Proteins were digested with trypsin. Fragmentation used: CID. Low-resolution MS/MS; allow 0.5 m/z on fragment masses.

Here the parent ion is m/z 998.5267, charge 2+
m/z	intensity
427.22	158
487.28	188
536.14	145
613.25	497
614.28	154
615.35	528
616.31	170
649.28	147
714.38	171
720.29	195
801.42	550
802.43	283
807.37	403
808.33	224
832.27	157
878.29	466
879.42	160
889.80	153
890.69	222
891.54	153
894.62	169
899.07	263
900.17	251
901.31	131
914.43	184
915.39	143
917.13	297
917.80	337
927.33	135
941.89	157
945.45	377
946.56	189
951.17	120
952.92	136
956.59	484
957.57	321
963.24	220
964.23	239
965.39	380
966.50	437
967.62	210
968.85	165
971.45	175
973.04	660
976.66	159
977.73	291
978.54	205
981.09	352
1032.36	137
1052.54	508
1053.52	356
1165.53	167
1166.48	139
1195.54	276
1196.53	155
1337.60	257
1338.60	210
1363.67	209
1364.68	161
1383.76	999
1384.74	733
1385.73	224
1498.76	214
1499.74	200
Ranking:
#1 [Carbamidomethyl]-ALNAADPGSDLLSVQALQR (possible)
Precursor neutral mass: 1995.039 Da
Fragment matches:
427.22,b4
487.28,y4
613.25,b6
614.28,b6 iso1
615.35,y5
616.31,y5 iso1
714.38,y6
801.42,y7
802.43,y7 iso1
878.29,y17++
914.43,y8
1195.54,b12
1196.53,b12 iso1
1363.67,b14-H2O
1383.76,y13
1384.74,y13 iso1
1498.76,y14
1499.74,y14 iso1